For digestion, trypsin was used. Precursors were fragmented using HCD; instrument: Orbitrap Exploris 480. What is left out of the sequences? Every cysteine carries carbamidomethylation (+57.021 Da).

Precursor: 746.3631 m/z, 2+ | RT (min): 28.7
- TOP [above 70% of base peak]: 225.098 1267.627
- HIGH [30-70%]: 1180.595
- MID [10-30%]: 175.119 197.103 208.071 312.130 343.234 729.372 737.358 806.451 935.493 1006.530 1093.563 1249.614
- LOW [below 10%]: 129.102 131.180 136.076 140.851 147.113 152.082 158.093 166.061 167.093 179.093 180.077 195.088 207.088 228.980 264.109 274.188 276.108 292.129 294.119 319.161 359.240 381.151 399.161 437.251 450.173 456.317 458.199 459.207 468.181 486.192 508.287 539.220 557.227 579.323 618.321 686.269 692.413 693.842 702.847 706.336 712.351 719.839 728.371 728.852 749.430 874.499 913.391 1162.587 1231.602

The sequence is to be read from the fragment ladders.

Neutral precursor mass: 1490.712 Da, from m/z 746.3631 at charge 2+.

y ions in order from the C-terminus, measured from water plus a proton (19.018):
y1 175.119: +156.101 = R
y2 274.188: +99.069 = V
y3 437.251: +163.063 = Y
y4 508.287: +71.036 = A
y5 579.323: +71.036 = A
y6 692.413: +113.090 = L/I
y7 749.430: +57.017 = G
y8 806.451: +57.021 = G
y9 935.493: +129.042 = E
y10 1006.530: +71.037 = A
y11 1093.563: +87.033 = S
y12 1180.595: +87.032 = S
y13 1267.627: +87.032 = S
Spacing between the final y ion and MH+: 224.09 = a mass that would fit H + S

Take a proton (1.007) as the start and read the b series from the N-terminus:
b2 225.098: +224.091 = a mass that would fit H + S
b3 312.130: +87.032 = S
b4 399.161: +87.031 = S
b5 486.192: +87.031 = S
b6 557.227: +71.035 = A
b7 686.269: +129.042 = E

Sequence with mass gaps: [224.091 Da]SSSAEGGLAAYVR. L stands for leucine or isoleucine, which have the same mass.

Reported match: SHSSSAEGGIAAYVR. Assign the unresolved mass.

224.091 Da is SH, whose residues add up to 224.091.
The whole peptide comes to 1490.711 Da, against 1490.712 measured.

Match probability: 99%
Identified fragments: 136.076 Imm-Y, 158.093 y1-NH3, 175.119 y1, 197.103 a2, 207.088 b2-H2O, 225.098 b2, 274.188 y2, 294.119 b3-H2O, 312.130 b3, 381.151 b4-H2O, 399.161 b4, 437.251 y3, 458.199 a5, 468.181 b5-H2O, 486.192 b5, 508.287 y4, 539.220 b6-H2O, 557.227 b6, 579.323 y5, 686.269 b7, 692.413 y6, 693.842 y14-H2O 2+, 702.847 y14 2+, 737.358 precursor-H2O 2+, 749.430 y7, 806.451 y8, 935.493 y9, 1006.530 y10, 1093.563 y11, 1162.587 y12-H2O, 1180.595 y12, 1249.614 y13-H2O, 1267.627 y13